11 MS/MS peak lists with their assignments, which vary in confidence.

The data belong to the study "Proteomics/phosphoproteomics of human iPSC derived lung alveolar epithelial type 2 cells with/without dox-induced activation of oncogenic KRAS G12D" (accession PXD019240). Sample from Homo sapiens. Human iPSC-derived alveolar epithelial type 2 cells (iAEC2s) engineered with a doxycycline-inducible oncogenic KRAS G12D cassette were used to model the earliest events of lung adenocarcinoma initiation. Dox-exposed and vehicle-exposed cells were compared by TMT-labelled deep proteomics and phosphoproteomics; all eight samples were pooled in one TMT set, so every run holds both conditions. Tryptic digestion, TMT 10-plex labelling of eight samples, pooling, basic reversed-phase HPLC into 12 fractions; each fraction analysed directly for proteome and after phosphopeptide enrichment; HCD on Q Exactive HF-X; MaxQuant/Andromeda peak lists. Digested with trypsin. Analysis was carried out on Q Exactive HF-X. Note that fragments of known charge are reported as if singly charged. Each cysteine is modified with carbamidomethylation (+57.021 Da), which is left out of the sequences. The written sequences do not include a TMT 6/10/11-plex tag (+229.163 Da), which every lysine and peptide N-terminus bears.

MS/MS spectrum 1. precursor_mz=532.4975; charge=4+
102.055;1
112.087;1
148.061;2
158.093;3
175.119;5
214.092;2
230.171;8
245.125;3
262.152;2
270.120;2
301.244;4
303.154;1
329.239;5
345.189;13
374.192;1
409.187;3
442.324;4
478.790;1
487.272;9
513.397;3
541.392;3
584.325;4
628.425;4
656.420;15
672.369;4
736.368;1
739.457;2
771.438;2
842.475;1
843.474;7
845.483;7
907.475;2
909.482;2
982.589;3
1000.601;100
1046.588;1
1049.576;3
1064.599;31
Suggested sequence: AADPPAENSSAPEAEQGGAE
Match probability: 0.60
Neutral mass: 2125.961 Da
Peaks accounted for: E immonium = 102.06, y1 = 148.06, cleaved tag = 230.17, b3 = 487.27, b4 = 584.33

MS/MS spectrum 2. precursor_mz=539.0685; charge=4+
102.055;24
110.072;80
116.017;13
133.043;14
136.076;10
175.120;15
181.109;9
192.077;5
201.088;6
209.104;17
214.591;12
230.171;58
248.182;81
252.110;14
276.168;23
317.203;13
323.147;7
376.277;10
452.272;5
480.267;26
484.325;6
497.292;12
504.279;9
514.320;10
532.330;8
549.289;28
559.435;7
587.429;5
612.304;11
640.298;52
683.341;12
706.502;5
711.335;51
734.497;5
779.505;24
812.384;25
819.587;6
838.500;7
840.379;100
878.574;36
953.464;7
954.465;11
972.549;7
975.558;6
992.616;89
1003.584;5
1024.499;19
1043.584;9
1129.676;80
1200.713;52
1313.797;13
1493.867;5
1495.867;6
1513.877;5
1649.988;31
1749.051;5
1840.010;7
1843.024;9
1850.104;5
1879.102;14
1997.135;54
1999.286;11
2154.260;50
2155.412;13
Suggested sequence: KFLESGGKDVETR
Match probability: 0.90
PTMs: only the fixed ones; Chemical formula: C87[13C]12H164N21[15N]3O28; Intensity explained: 15%; Protein match: PTB domain-containing engulfment adapter protein 1 (GULP1, Q9UBP9); Position in protein: 151-163; Neutral mass: 2152.245 Da; Order taken from the database: L3-S5, G6-D9
Peaks accounted for: E immonium = 102.06, y1 = 175.12, cleaved tag = 230.17, y2 = 276.17, y4 = 504.28, b5²⁺ = 532.33, a1 = 559.44, b1 = 587.43, a2 = 706.50, b2 = 734.50, a3 = 819.59, b9 = 1649.99, b10 = 1749.05

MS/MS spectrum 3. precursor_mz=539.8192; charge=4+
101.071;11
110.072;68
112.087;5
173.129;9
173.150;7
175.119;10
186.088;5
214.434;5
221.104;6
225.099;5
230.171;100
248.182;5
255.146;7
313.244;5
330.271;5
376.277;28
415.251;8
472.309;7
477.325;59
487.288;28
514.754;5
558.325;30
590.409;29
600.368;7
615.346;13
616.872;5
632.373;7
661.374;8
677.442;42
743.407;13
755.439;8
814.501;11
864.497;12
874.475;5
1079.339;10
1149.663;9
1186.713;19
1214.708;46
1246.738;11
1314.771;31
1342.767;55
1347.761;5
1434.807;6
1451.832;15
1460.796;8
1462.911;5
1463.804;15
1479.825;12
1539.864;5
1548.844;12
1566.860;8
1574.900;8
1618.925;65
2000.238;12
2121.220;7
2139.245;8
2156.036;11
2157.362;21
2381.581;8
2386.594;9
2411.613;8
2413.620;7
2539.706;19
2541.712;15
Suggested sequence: WAAGQNKQHSITK
Match probability: 0.99
PTMs: only the fixed ones; Chemical formula: C88[13C]12H161N24[15N]3O25; Intensity explained: 62%; Protein match: Endothelial differentiation-related factor 1 (EDF1, O60869); Position in protein: 44-56; Neutral mass: 2155.248 Da; Order taken from the database: W1-A2, N6-K7
Peaks accounted for: Q immonium = 101.07, H immonium = 110.07, internal GQ = 186.09, internal HS = 225.10, cleaved tag = 230.17, y1 = 376.28, internal NK = 472.31, y2 = 477.33, b2 = 487.29, b3 = 558.33, y3 = 590.41, internal QNK = 600.37, b4 = 615.35, y4 = 677.44, b5 = 743.41, y5 = 814.50, a7 = 1186.71, b7 = 1214.71, a8 = 1314.77, b8 = 1342.77, a9 = 1451.83, b9 = 1479.83, b10-H2O = 1548.84, b10 = 1566.86

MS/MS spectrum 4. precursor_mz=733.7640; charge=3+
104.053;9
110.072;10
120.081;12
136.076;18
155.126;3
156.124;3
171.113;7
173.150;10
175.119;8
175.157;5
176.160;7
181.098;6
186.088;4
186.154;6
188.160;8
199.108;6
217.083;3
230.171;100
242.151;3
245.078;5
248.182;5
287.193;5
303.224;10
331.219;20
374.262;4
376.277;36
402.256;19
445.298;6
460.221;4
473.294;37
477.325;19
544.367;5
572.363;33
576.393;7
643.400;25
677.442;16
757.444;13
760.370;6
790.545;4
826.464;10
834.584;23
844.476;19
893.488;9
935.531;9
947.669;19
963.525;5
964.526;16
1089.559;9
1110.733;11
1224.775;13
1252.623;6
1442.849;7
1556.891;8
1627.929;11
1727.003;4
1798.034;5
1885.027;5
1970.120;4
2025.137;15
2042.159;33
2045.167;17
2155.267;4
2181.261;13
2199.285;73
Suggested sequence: TAAVANSMNYLTKK
Match probability: 0.99
PTMs: only the fixed ones; Chemical formula: C89[13C]12H170N21[15N]3O27S; Intensity explained: 67%; Protein match: UDP-glucose:glycoprotein glucosyltransferase 1 (UGGT1, Q9NYU2); Position in protein: 732-745; Neutral mass: 2198.270 Da; Order taken from the database: T12-K13
Peaks accounted for: M immonium = 104.05, Y immonium = 136.08, internal AV = 171.11, internal AN = 186.09, cleaved tag = 230.17, internal AAV = 242.15, a1 = 303.22, b1 = 331.22, a2 = 374.26, y1 = 376.28, b2 = 402.26, a3 = 445.30, b3 = 473.29, a4 = 544.37, b4 = 572.36, b5 = 643.40, b6 = 757.44, b7-H2O = 826.46, y3 = 834.58, b7 = 844.48, y4 = 947.67, b9 = 1089.56, y5 = 1110.73, y6 = 1224.78, b10 = 1252.62, y8 = 1442.85, y9 = 1556.89, y10 = 1627.93, y11 = 1727.00, y12 = 1798.03, parent = 2199.29

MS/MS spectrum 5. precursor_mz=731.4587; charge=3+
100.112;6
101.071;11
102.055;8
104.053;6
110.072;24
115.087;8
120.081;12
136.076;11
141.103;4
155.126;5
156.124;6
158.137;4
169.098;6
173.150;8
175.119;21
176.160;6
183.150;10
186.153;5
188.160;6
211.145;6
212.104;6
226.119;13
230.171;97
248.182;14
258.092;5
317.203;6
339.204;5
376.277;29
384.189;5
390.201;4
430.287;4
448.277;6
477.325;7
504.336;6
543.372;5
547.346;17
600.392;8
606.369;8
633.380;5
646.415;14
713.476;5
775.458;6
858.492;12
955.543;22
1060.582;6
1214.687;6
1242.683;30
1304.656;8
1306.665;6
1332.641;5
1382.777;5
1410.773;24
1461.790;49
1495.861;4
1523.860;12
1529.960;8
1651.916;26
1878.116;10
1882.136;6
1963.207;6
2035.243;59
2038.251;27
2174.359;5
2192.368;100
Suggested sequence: SFKLSGFSFKK
Match probability: 0.60
Neutral mass: 2191.354 Da
Peaks accounted for: F immonium = 120.08, cleaved tag = 230.17, b1 = 317.20, y1 = 376.28, parent = 2192.37

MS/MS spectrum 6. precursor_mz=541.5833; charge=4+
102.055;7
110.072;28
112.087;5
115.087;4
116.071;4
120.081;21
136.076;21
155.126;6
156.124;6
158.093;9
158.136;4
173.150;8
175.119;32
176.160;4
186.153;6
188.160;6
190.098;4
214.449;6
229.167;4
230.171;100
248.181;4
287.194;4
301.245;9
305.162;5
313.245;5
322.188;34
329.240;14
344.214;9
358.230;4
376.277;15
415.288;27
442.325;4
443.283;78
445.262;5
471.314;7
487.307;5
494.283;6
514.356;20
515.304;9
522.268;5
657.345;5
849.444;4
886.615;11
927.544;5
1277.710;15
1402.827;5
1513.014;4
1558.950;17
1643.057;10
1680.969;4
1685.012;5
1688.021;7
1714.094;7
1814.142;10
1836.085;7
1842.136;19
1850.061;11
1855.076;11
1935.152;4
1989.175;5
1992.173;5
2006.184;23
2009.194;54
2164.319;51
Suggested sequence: VISKPATKEAEFR
Match probability: 0.99
PTMs: only the fixed ones; Chemical formula: C90[13C]12H170N21[15N]3O26; Intensity explained: 36%; Protein match: Coiled-coil domain-containing protein 8 (CCDC8, Q9H0W5); Position in protein: 26-38; Neutral mass: 2162.304 Da; Order taken from the database: S3-K4, P5-K8, A10-E11
Peaks accounted for: E immonium = 102.06, R-NH3 immonium = 112.09, F immonium = 120.08, y1-NH3 = 158.09, y1 = 175.12, cleaved tag = 230.17, a1 = 301.25, y2-NH3 = 305.16, y2 = 322.19, b1 = 329.24, b2 = 442.33, y4 = 522.27, b4 = 886.62, y9 = 1277.71, b8 = 1513.01, a11 = 1814.14, b11 = 1842.14

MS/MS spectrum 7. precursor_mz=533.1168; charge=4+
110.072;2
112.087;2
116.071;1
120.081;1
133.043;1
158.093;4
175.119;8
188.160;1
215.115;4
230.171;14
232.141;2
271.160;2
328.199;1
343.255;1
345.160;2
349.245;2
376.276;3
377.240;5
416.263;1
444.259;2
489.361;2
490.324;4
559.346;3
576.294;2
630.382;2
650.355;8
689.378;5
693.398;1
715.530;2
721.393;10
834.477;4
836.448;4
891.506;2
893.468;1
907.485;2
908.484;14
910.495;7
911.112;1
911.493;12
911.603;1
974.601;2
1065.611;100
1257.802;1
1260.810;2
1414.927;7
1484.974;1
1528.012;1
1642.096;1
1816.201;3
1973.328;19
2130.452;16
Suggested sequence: LLKEKDLLIK
Match probability: 0.90
PTMs: only the fixed ones; Chemical formula: C89[13C]16H185N17[15N]4O23; Intensity explained: 10%; Protein match: Thyroid receptor-interacting protein 11 (TRIP11, Q15643); Position in protein: 1408-1417; Neutral mass: 2128.438 Da; Order taken from the database: L2-D6
Peaks accounted for: cleaved tag = 230.17, b1 = 343.26, y1 = 376.28, y2 = 489.36, y4 = 715.53, b6 = 1414.93, b7 = 1528.01

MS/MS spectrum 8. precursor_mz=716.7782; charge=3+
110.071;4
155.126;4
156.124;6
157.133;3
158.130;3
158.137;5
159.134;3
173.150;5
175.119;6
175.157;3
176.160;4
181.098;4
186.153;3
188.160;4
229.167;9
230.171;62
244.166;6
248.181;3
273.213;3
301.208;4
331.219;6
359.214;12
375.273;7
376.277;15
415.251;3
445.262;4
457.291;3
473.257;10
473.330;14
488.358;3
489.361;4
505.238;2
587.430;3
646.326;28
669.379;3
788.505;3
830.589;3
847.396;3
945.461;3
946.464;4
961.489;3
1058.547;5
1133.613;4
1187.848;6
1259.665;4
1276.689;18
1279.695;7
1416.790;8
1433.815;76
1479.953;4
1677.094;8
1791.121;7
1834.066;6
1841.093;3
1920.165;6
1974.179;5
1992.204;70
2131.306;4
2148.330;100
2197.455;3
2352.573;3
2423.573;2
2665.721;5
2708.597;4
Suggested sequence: ENPVYEKKPK
Match probability: 0.90
PTMs: only the fixed ones; Chemical formula: C88[13C]16H170N18[15N]4O25; Intensity explained: 38%; Protein match: Large ribosomal subunit protein uL18 (RPL5, P46777); Position in protein: 249-258; Neutral mass: 2147.313 Da; Order taken from the database: P3-V4, Y5-E6
Peaks accounted for: cleaved tag = 230.17, a1 = 331.22, b1 = 359.21, y1 = 376.28, a2 = 445.26, b2 = 473.26, y2 = 473.33, b4 = 669.38, y3 = 830.59, b6 = 961.49, y4 = 1187.85, y6 = 1479.95, parent = 2148.33

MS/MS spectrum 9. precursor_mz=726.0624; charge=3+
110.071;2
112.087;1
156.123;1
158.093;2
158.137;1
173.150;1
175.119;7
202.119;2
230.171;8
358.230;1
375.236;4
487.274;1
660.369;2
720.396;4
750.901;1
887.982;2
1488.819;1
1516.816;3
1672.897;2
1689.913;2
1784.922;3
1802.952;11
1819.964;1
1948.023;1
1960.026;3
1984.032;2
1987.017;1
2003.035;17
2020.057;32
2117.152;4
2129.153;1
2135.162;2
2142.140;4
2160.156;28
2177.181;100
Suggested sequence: QEKGGSRGEEVGELSR
Match probability: 0.90
PTMs: only the fixed ones; Chemical formula: C84[13C]8H156N26[15N]2O32; Intensity explained: 16%; Protein match: 2',3'-cyclic-nucleotide 3'-phosphodiesterase (CNP, P09543); Position in protein: 354-369; Neutral mass: 2175.165 Da; Order taken from the database: K3-E10, V11-G12, L14-S15
Peaks accounted for: R-NH3 immonium = 112.09, y1-NH3 = 158.09, y1 = 175.12, cleaved tag = 230.17, b1 = 358.23, y3 = 375.24, b2 = 487.27, y6 = 660.37, parent-NH3³⁺ = 720.40, a10 = 1488.82, b10 = 1516.82, b12 = 1672.90, y14 = 1689.91, b13-NH3 = 1784.92

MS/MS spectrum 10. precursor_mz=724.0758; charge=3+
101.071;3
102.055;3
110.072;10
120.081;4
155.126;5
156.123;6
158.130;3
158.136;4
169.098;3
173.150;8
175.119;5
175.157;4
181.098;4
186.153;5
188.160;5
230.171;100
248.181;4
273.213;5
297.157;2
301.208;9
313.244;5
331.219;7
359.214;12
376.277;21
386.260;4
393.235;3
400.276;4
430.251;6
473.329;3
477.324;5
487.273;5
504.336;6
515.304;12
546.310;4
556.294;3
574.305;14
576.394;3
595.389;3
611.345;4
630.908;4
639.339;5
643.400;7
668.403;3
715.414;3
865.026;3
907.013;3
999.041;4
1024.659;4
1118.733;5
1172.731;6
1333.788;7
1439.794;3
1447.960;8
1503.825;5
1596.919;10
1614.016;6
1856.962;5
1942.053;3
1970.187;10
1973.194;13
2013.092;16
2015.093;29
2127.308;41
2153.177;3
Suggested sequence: EAGSPAQEFKYQK
Match probability: 0.99
PTMs: only the fixed ones; Chemical formula: C90[13C]12H159N20[15N]3O28; Intensity explained: 40%; Protein match: Protein PRRC2B (PRRC2B, Q5JSZ5); Position in protein: 610-622; Neutral mass: 2169.206 Da; Order taken from the database: P5-F9
Peaks accounted for: Q immonium = 101.07, E immonium = 102.06, F immonium = 120.08, cleaved tag = 230.17, a1 = 331.22, b1 = 359.21, y1 = 376.28, b2 = 430.25, b3 = 487.27, y2 = 504.34, a4 = 546.31, b4-H2O = 556.29, b4 = 574.31, y4 = 1024.66, b10 = 1503.83, y9 = 1596.92

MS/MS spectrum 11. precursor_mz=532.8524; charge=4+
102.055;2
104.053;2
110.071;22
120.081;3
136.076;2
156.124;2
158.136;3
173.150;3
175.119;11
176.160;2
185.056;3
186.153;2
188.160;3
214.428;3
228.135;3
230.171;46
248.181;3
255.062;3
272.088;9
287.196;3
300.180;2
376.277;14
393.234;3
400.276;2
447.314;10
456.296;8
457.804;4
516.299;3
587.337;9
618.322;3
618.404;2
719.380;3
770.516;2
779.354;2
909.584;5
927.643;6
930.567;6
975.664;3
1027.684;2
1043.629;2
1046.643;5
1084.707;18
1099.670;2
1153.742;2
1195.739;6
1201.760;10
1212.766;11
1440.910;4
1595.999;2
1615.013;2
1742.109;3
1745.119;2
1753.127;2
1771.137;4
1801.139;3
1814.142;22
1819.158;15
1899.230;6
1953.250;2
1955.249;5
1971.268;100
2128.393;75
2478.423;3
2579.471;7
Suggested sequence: GLGLKPEKLEK
Match probability: 0.90
PTMs: only the fixed ones; Chemical formula: C87[13C]16H178N18[15N]4O24; Intensity explained: 31%; Protein match: Lysophosphatidylcholine acyltransferase 1 (LPCAT1, Q8NF37); Position in protein: 340-350; Neutral mass: 2127.380 Da; Order taken from the database: G3-K5, P6-E7, L9-E10
Peaks accounted for: E immonium = 102.06, cleaved tag = 230.17, b1 = 287.20, y1 = 376.28, b2 = 400.28, y3 = 618.40, b5 = 927.64, y4 = 975.66, b7 = 1153.74, y6 = 1201.76, b10 = 1753.13, parent = 2128.39